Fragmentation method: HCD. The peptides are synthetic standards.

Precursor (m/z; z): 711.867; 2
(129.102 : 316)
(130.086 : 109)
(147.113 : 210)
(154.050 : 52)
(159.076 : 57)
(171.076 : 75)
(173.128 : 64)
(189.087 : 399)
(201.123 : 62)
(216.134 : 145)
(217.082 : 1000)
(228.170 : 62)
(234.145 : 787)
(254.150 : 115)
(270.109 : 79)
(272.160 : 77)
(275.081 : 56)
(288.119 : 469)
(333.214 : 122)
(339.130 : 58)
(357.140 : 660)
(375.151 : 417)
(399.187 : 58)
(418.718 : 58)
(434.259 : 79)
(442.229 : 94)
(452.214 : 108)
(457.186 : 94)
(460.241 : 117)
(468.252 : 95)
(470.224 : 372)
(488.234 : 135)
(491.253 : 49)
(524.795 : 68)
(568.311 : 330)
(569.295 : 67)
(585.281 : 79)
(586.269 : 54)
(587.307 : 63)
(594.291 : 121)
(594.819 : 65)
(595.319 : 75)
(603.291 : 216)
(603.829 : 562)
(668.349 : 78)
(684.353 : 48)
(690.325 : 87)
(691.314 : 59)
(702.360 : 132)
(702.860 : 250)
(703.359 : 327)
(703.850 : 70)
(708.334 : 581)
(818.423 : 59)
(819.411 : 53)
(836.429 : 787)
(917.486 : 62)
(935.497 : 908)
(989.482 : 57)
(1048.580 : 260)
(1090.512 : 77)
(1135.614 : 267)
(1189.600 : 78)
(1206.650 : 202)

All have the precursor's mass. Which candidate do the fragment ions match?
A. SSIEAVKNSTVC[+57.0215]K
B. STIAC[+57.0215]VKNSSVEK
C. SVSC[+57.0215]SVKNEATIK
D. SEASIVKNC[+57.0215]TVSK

D fits best.

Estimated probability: 99%
Interpreted peaks:
b2: 217.08
y8: 935.50
y2: 234.15
y7: 836.43
b4-H2O: 357.14
y6: 708.33
y11^2: 603.83
b3: 288.12
b4: 375.15
a2: 189.09
b5-H2O: 470.22
y10^2: 568.31
precursor-NH3^2: 703.36
y1-H2O: 129.10
y10: 1135.61
y9: 1048.58
precursor-H2O^2: 702.86
y1: 147.11
y11: 1206.65
y2-H2O: 216.13
b5: 488.23
y3: 333.21
y5: 594.29
a5: 460.24
int(ASI-H2O): 254.15
y1-NH3: 130.09
y8^2: 468.25
y6-H2O: 690.33
b3-H2O: 270.11
y4: 434.26
y12^2: 668.35
int(ASI): 272.16
b10: 1090.51
y11-NH3^2: 595.32
y9^2: 524.80
b6-H2O: 569.30
y11-H2O^2: 594.82
int(SI-CO): 173.13
b6: 587.31
y8-H2O: 917.49
int(SI): 201.12
int(VK): 228.17
y7-H2O: 818.42
y6-NH3: 691.31
y7^2: 418.72
int(AS): 159.08
int(NC[+57.0215]): 275.08